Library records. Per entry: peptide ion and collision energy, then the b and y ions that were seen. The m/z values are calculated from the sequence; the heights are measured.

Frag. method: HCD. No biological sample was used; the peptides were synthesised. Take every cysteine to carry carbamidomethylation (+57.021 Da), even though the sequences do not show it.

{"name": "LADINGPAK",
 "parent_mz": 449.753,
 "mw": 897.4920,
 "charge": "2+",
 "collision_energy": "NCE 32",
 "peaks": [[714.378,100,"y(7)"],[785.415,79,"y(8)"],[185.128,32,"b(2)"],[486.267,31,"y(5)"],[372.224,29,"y(4)"],[599.351,28,"y(6)"],[315.203,21,"y(3)"],[300.155,17,"b(3)"],[147.113,6,"y(1)"],[218.150,2,"y(2)"]]}

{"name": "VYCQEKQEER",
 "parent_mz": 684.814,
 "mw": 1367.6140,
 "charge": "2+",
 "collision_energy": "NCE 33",
 "peaks": [[553.748,100,"y(8)++"],[635.280,96,"y(9)++"],[818.400,66,"y(6)"],[1106.490,60,"y(8)"],[175.119,43,"y(1)"],[689.358,42,"y(5)"],[946.459,38,"y(7)"],[304.162,36,"y(2)"],[263.139,31,"b(2)"],[561.263,27,"y(4)"]]}

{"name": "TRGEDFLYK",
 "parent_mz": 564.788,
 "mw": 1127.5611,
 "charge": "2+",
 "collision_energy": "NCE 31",
 "peaks": [[819.400,100,"b(7)"],[310.176,76,"y(2)"],[147.113,69,"y(1)"],[559.247,60,"b(5)"],[706.315,56,"b(6)"],[982.463,41,"b(8)"],[570.329,23,"y(4)"],[871.420,7,"y(7)"],[423.260,6,"y(3)"],[444.220,6,"b(4)"],[353.661,4,"b(6)++"],[258.156,4,"b(2)"],[410.203,4,"b(7)++"],[685.356,1,"y(5)"],[491.735,1,"b(8)++"]]}

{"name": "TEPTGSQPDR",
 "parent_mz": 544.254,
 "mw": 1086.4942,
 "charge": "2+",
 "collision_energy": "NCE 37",
 "peaks": [[857.411,100,"y(8)"],[760.358,99,"y(7)"],[659.311,85,"y(6)"],[429.209,57,"y(8)++"],[175.119,39,"y(1)"],[231.098,15,"b(2)"],[387.199,15,"y(3)"]]}

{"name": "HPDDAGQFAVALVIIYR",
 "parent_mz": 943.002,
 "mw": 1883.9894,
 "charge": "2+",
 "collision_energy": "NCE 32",
 "peaks": [[235.119,100,"b(2)"],[874.473,50,"y(16)++"],[1017.646,27,"y(9)"],[847.540,27,"y(7)"],[1164.714,26,"y(10)"],[1650.885,26,"y(15)"],[1349.794,23,"y(12)"],[175.119,22,"y(1)"],[1535.858,20,"y(14)"],[946.608,16,"y(8)"],[1420.831,15,"y(13)"],[564.350,12,"y(4)"],[1292.772,11,"y(11)"],[338.182,10,"y(2)"],[451.266,10,"y(3)"],[776.503,5,"y(6)"],[536.210,5,"b(5)"],[663.419,5,"y(5)"],[350.146,5,"b(3)"],[721.290,5,"b(7)"],[465.173,4,"b(4)"],[1747.938,3,"y(16)"],[1038.464,3,"b(10)"],[555.254,3,"b(11)++"],[1222.585,3,"b(12)"]]}

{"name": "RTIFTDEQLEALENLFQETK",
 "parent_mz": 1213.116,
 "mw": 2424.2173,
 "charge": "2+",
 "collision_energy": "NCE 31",
 "peaks": [[734.383,100,"b(6)"],[652.330,74,"y(5)"],[248.160,68,"y(2)"],[1233.611,59,"b(10)"],[505.262,58,"y(4)"],[1304.648,49,"b(11)"],[377.203,39,"y(3)"],[1417.732,39,"b(12)"],[1546.775,38,"b(13)"],[1192.621,35,"y(10)"],[887.455,34,"b(15)++"],[652.828,33,"b(11)++"],[1008.500,33,"y(8)"],[1104.568,31,"b(9)"],[879.457,31,"y(7)"],[863.426,30,"b(7)"],[1773.902,26,"b(15)"],[1691.849,24,"y(14)"],[765.414,22,"y(6)"],[617.309,19,"b(10)++"],[830.912,19,"b(14)++"],[1920.970,17,"b(16)"],[991.484,16,"b(8)"],[773.891,16,"b(13)++"],[1321.663,16,"y(11)"],[1660.818,16,"b(14)"],[1121.584,14,"y(9)"],[518.309,12,"b(4)"],[147.113,12,"y(1)"]]}

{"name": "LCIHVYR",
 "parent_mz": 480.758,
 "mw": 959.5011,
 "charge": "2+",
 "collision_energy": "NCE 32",
 "peaks": [[574.310,100,"y(4)"],[687.394,80,"y(5)"],[274.122,56,"b(2)"],[424.216,48,"y(6)++"],[437.251,41,"y(3)"],[287.658,38,"y(4)++"],[847.424,36,"y(6)"],[338.182,21,"y(2)"],[175.119,17,"y(1)"],[344.200,16,"y(5)++"],[524.265,6,"b(4)"],[623.333,3,"b(5)"],[387.206,3,"b(3)"],[786.397,1,"b(6)"]]}

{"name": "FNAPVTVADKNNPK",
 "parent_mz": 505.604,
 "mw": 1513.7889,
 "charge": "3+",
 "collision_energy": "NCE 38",
 "peaks": [[786.410,100,"y(7)"],[262.119,95,"b(2)"],[986.527,88,"y(9)"],[147.113,60,"y(1)"],[600.346,56,"y(5)"],[244.166,51,"y(2)"],[715.373,44,"y(6)"],[885.479,42,"y(8)"],[591.828,40,"y(11)++"],[493.767,37,"y(9)++"],[472.251,29,"y(4)"],[393.709,16,"y(7)++"],[630.325,15,"b(6)"],[358.208,15,"y(3)"],[443.243,12,"y(8)++"],[333.156,9,"b(3)"],[522.280,9,"b(10)++"],[1182.648,8,"y(11)"],[627.346,7,"y(12)++"],[579.301,6,"b(11)++"],[729.393,6,"b(7)"]]}

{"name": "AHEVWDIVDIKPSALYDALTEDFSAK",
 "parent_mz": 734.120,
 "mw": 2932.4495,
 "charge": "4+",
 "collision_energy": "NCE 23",
 "peaks": [[797.368,100,"y(7)"],[696.320,38,"y(6)"],[837.946,36,"b(15)++"],[1012.510,33,"b(18)++"],[910.452,27,"y(8)"],[976.991,24,"b(17)++"],[675.342,17,"b(18)+++"],[651.663,16,"b(17)+++"],[851.405,16,"b(7)"],[746.720,15,"b(20)+++"],[475.740,15,"b(8)++"],[567.277,14,"y(5)"],[1178.584,14,"b(10)"],[781.404,13,"b(14)++"],[399.187,12,"y(7)++"],[455.729,12,"y(8)++"],[426.206,9,"b(7)++"],[738.321,9,"b(6)"],[1096.516,8,"y(10)"],[981.489,7,"y(9)"],[613.321,7,"b(16)+++"],[950.473,7,"b(8)"],[305.182,6,"y(3)"],[1065.500,6,"b(9)"],[919.478,6,"b(16)++"],[209.103,6,"b(2)"],[589.796,6,"b(10)++"],[713.037,5,"b(19)+++"],[452.250,5,"y(4)"],[630.293,5,"y(11)++"],[437.214,4,"b(4)"],[653.843,4,"b(11)++"],[218.150,4,"y(2)"],[533.254,4,"b(9)++"],[491.248,4,"y(9)++"],[147.113,3,"y(1)"],[1069.052,3,"b(19)++"],[338.146,3,"b(3)"],[548.761,3,"y(10)++"],[623.294,3,"b(5)"],[992.499,2,"y(18)++"],[558.966,2,"b(15)+++"],[369.664,2,"b(6)++"],[1259.579,1,"y(11)"],[1241.610,1,"b(22)++"],[521.272,1,"b(14)+++"],[878.444,1,"y(16)++"],[1042.033,1,"y(19)++"],[745.886,1,"b(13)++"],[732.719,1,"y(20)+++"],[814.396,1,"y(15)++"],[702.370,1,"b(12)++"]]}

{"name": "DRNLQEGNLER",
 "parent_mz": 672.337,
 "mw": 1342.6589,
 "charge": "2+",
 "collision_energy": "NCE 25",
 "peaks": [[614.823,100,"y(10)++"],[175.119,20,"y(1)"],[1169.555,19,"b(10)"],[588.310,13,"y(5)"],[756.363,8,"b(6)"],[1072.538,6,"y(9)"],[717.353,4,"y(6)"],[627.321,3,"b(5)"],[1040.512,2,"b(9)"],[958.495,2,"y(8)"],[845.411,1,"y(7)"],[499.262,1,"b(4)"],[927.428,1,"b(8)"],[272.135,1,"b(2)"]]}

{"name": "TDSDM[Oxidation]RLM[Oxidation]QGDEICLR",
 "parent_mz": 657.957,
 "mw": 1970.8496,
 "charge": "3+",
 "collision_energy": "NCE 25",
 "peaks": [[878.395,100,"y(14)++"],[217.082,37,"b(2)"],[862.409,20,"y(7)"],[777.365,19,"y(12)++"],[835.361,17,"b(7)"],[834.879,15,"y(13)++"],[935.908,15,"y(15)++"],[990.467,11,"y(8)"],[491.702,10,"b(8)++"],[690.360,10,"y(5)"],[805.387,10,"y(6)"],[569.255,9,"y(9)++"],[448.234,9,"y(3)"],[561.318,7,"y(4)"],[703.848,7,"y(11)++"],[641.756,7,"b(11)++"],[982.397,6,"b(8)"],[706.277,5,"b(12)++"],[555.731,4,"b(9)++"],[304.114,2,"b(3)"],[625.797,2,"y(10)++"],[584.242,2,"b(10)++"],[419.141,2,"b(4)"],[175.119,1,"y(1)"]]}